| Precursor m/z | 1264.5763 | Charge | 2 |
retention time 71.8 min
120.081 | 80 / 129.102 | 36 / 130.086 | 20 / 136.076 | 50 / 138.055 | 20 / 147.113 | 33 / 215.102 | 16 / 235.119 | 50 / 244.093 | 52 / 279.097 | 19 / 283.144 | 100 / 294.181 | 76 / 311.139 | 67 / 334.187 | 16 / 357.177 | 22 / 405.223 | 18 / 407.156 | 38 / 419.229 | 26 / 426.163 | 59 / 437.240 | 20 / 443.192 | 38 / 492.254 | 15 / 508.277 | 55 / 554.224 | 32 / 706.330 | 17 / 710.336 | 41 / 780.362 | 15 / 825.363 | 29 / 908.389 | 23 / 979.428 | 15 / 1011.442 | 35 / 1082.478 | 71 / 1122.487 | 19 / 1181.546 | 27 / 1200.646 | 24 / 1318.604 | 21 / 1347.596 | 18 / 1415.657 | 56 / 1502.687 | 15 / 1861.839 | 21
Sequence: FYDQLSNSASPHVAWDSDAE(me)FK
Chance of being right: 0.90
Runners-up: none close
Mods: methylation on E20
Monoisotopic mass: 2527.1292 Da
Cleavages seen: 16 of 21
Taxon: Treponema denticola
Precursor neutral mass: 2527.138 Da
Residues the ladder does not order: F1-Y2, S6-A9, S17-D18
Fragment matches:
147.113  y1
294.181  y2
437.240  y3
508.277  y4
710.336  y6
825.363  y7
1011.442  y8
1082.478  y9
1181.546  y10
1318.604  y11
1415.657  y12
1502.687  y13
1861.839  y17
311.139  b2
426.163  b3
554.224  b4
1347.596  b12
129.102  y1-H2O
130.086  y1-NH3
419.229  y3-H2O
283.144  a2
215.102  AE(me) internal
235.119  PH internal
244.093  DQ internal
279.097  YD internal
334.187  PHV internal
357.177  DQL internal
405.223  PHVA internal
407.156  YDQ internal
706.330  PHVAWD internal
120.081  imm. F
136.076  imm. Y

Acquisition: The sample originates from Treponema denticola ATCC 35405. Experimental condition: strain: ATCC 35405. Protease for the digest: trypsin. Instrument used: Q Exactive.